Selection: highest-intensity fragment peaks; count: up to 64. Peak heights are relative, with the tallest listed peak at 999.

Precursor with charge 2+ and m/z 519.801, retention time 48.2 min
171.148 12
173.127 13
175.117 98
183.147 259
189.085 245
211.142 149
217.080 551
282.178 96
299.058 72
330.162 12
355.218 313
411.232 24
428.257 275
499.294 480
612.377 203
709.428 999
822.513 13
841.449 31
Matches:
- SEILPPINR, 55%
- SEIPLPINR, 40%
The order of two neighbouring residues is in doubt.
Observed mass: 1037.587 Da
Peak assignments for the first candidate: 175.117 -> y_1, 499.294 -> y_4, 709.428 -> y_6, 355.218 -> y_6 2+, 822.513 -> y_7, 217.080 -> b_2, 330.162 -> b_3, 189.085 -> a_2, 183.147 -> LP-CO internal, 211.142 -> LP internal

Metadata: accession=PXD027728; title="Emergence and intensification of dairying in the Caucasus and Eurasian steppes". The sample is from Homo sapiens. Sample details: material: dental calculus. Digested with trypsin. The peptides were measured on Q Exactive.